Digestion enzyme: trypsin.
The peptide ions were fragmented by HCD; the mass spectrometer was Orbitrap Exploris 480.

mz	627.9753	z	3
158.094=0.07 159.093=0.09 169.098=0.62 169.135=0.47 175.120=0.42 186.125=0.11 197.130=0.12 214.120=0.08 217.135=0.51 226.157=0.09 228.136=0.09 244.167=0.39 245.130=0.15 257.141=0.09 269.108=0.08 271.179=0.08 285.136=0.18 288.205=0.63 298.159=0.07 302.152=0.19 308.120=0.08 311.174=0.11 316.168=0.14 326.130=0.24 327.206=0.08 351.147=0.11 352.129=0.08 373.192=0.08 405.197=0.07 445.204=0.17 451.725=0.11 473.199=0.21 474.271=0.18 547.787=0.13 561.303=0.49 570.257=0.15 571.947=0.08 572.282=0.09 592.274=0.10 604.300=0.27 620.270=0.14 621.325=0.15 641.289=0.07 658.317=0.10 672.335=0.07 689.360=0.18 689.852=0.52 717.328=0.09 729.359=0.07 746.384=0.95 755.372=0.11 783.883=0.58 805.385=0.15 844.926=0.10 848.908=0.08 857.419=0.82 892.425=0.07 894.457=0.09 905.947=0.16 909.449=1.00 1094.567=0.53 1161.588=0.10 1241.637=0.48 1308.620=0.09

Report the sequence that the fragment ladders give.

At charge 3+, a precursor m/z of 627.9753 gives a neutral mass of 1880.904 Da.

y ions read from the C-terminal end; the starting point is water plus a proton (19.018):
y1 175.120: +156.102 = R
y2 288.205: +113.085 = L/I
y? 474.271: +186.066 = perhaps W, or A + D, or E + G (order unknown)
y? 561.303: +87.032 = S
y? 689.360: +128.057 = Q
y? 746.384: +57.024 = G
y? 909.449: +163.065 = Y
y? 1094.567: +185.118 = K(+57.02)
y? 1241.637: +147.070 = F
Between the last y ion and the whole peptide (MH+): 640.27 = a gap, left open

b series, read from the N-terminus, starting from a proton (1.007):
b2 169.098: +168.091 = perhaps A + P (order unknown)
b3 316.168: +147.070 = F
b4 373.192: +57.024 = G
b6 641.289: +268.097 = perhaps H + M (order unknown)

From these steps alone: <gap 168.091>FG<gap 268.097>FK[+57.0215]YGQS<gap 186.066>LR. Any L could be I.

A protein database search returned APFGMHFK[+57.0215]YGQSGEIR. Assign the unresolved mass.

The gap of 168.091 is AP, calculated 168.090.
The gap of 268.097 is MH, calculated 268.099.
The gap of 186.066 is GE, calculated 186.064.
The peptide's calculated mass is 1880.899 Da.

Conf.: probable, 90%
Marked peaks: 175.12 [y1], 288.21 [y2], 474.27 [y4], 561.30 [y5], 689.36 [y6], 746.38 [y7], 909.45 [y8], 1094.57 [y9], 547.79 [y9^2+], 1241.64 [y10], 621.33 [y10^2+], 689.85 [y11^2+], 755.37 [y12^2+], 783.88 [y13^2+], 857.42 [y14^2+], 571.95 [y14^3+], 905.95 [y15^2+], 604.30 [y15^3+], 169.10 [b2], 316.17 [b3], 373.19 [b4], 641.29 [b6], 158.09 [y1-NH3], 271.18 [y2-NH3], 672.34 [y6-NH3], 729.36 [y7-NH3], 892.43 [y8-NH3], 848.91 [y14-NH3^2+], 298.16 [b3-H2O], 217.14 [internal PF-CO], 245.13 [internal PF], 257.14 [internal HF-CO], 269.11 [internal MH], 285.14 [internal HF], 302.15 [internal PFG], 326.13 [internal GMH], 473.20 [internal FGMH], 570.26 [internal PFGMH], 717.33 [internal PFGMHF], 572.28 [y14^3+ 13C]